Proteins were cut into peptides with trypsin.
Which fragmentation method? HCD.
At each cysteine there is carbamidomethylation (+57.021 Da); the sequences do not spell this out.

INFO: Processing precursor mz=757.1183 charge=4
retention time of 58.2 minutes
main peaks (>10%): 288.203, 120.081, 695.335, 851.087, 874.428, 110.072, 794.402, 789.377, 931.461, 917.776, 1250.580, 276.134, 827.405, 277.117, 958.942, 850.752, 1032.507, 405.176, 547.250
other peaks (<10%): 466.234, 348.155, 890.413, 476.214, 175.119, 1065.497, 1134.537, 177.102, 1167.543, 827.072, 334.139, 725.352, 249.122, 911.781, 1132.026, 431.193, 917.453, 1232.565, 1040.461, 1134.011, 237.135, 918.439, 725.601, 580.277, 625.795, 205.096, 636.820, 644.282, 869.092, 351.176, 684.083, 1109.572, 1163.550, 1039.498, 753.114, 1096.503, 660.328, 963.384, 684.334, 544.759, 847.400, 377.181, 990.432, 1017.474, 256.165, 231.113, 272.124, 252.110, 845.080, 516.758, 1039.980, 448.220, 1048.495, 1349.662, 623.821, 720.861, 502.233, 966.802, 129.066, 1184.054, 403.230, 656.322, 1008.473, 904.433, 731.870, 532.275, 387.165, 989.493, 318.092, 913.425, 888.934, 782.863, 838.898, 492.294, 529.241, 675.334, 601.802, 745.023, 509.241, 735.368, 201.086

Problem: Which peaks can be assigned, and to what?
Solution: y1+ 175.119 | y2+ 288.203 | y3+ 403.230 | y4+ 532.275 | y5+ 695.335 | y6+ 794.402 | y7+ 931.461 | y7++ 466.234 | y8+ 1032.507 | y8++ 516.758 | y9+ 1163.550 | y10+ 1250.580 | y10++ 625.795 | y11++ 675.334 | y12++ 731.870 | y13++ 789.377 | y15++ 890.413 | y16++ 958.942 | y17++ 1008.473 | y18++ 1065.497 | y21+++ 827.072 | y22+++ 850.752 | y23+++ 874.428 | b2+ 129.066 | b3+ 276.134 | b4+ 405.176 | b5+ 476.214 | b6+ 547.250 | b7+ 660.328 | b11+ 1109.572 | b12++ 623.821 | b16++ 838.898 | b25+++ 913.425 | y10-H2O+ 1232.565 | b4-H2O+ 387.165 | b6-H2O+ 529.241 | a4+ 377.181 | a5+ 448.220 | GF-CO internal 177.102 | EA internal 201.086 | GF internal 205.096 | VH internal 237.135 | FE-CO internal 249.122 | HN internal 252.110 | AAI internal 256.165 | EAA internal 272.124 | FE internal 277.117 | SDD internal 318.092 | GFE internal 334.139 | FEA internal 348.155 | VHN internal 351.176 | Imm-H 110.072 | Imm-F 120.081 | y21+++ isotope 827.405 | y22+++ isotope 851.087

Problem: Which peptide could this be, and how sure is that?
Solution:
1. AGFEAAIVHNVHSDDLVSMTHVYEDLR (confident, 99%)

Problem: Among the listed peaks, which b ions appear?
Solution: b2, b3, b4, b5, b6, b7, b11, b12, b16 and b25.

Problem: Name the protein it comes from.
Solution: E3 ubiquitin-protein ligase ZNRF4 (ZNRF4, Q8WWF5), residues 178 to 204.

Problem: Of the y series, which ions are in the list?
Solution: y1, y2, y3, y4, y5, y6, y7, y8, y9, y10, y11, y12, y13, y15, y16, y17, y18, y21, y22 and y23.

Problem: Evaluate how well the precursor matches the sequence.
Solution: Computed m/z 757.1173, giving +1.4 ppm error.